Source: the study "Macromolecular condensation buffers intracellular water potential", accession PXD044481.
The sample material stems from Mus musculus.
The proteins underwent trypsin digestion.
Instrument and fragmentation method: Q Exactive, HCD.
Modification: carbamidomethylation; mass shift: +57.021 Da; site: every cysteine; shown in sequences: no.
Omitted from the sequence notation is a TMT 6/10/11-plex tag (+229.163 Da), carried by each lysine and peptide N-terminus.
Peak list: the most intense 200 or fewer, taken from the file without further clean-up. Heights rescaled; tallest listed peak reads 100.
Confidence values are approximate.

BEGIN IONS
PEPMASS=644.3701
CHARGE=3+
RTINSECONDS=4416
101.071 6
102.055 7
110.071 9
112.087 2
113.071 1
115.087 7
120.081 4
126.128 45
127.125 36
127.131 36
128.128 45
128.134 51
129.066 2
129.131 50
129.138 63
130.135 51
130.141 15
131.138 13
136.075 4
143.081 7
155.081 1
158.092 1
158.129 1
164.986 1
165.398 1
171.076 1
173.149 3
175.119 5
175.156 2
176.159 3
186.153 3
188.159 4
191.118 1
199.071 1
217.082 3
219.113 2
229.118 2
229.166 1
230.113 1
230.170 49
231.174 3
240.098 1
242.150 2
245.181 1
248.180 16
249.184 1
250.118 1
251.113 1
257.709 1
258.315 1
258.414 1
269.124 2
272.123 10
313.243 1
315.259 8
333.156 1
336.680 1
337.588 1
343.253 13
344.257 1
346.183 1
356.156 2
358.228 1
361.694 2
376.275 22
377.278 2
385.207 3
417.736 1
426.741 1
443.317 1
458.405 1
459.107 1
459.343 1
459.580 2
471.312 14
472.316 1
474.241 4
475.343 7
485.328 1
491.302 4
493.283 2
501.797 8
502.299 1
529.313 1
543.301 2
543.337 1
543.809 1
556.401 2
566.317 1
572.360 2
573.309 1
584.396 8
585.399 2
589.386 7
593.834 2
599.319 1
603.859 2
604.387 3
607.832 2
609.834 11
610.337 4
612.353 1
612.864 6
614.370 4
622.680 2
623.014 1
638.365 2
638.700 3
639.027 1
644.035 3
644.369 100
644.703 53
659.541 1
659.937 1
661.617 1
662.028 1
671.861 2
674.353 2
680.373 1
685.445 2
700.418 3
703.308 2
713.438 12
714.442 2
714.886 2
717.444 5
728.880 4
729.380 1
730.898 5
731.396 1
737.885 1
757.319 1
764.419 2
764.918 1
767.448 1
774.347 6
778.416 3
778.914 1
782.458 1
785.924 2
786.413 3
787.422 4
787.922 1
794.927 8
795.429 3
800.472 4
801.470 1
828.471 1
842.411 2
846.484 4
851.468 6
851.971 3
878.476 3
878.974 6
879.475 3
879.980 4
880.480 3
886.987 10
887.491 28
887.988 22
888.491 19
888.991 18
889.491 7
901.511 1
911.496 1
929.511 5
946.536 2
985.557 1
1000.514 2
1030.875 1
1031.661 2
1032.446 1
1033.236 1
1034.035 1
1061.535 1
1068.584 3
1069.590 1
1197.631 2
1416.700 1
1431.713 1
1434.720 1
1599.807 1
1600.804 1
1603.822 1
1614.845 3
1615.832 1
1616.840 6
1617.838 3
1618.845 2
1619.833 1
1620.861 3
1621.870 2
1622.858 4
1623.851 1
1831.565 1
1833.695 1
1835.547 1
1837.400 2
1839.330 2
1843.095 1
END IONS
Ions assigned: 376.275 [y1], 475.343 [y2], 589.386 [y3], 717.444 [y4], 846.484 [y5], 501.797 [y6++], 566.317 [y7++], 609.834 [y8++], 674.353 [y9++], 730.898 [y10++], 794.927 [y11++], 343.253 [b1], 471.312 [b2], 584.396 [b3], 713.438 [b4], 800.472 [b5], 929.511 [b6], 607.832 [b8++], 671.861 [b9++], 728.880 [b10++], 778.416 [b11++], 572.360 [y3-NH3], 700.418 [y4-NH3], 828.471 [y5-H2O], 985.557 [y6-NH3], 493.283 [y6-NH3++], 785.924 [y11-H2O++], 786.413 [y11-NH3++], 782.458 [b5-H2O], 911.496 [b6-H2O], 1068.584 [b7-NH3], 1197.631 [b8-NH3], 599.319 [b8-NH3++], 315.259 [a1], 443.317 [a2], 556.401 [a3], 685.445 [a4], 901.511 [a6], 638.365 [p-H2O+++], 644.369 [p+++], 101.071 [Q immonium], 102.055 [E immonium], 112.087 [R-NH3 immonium], 230.170 [cleaved tag], 126.128 [reporter ion], 127.125 [reporter ion], 127.131 [reporter ion], 128.128 [reporter ion], 128.134 [reporter ion], 129.131 [reporter ion], 129.138 [reporter ion], 130.135 [reporter ion], 130.141 [reporter ion], 131.138 [reporter ion], 231.174 [cleaved tag isotope], 344.257 [b1 isotope], 377.278 [y1 isotope], 472.316 [b2 isotope], 502.299 [y6++ isotope], 585.399 [b3 isotope], 610.337 [y8++ isotope], 638.700 [p-H2O+++ isotope], 644.703 [p+++ isotope], 714.442 [b4 isotope], 729.380 [b10++ isotope], 731.396 [y10++ isotope], 778.914 [b11++ isotope], 795.429 [y11++ isotope], 801.470 [b5 isotope], 1069.590 [b7-NH3 isotope]
Interpretation: LQLESEREQNVK
Conf.: 99%
Theoretical neutral mass: 1930.0889 Da; Matched intensity: 68%; Backbone bonds with an ion: 11 of 11; Taxon: Mus musculus; Measured neutral mass: 1930.088 Da; Residues the ladder does not order: none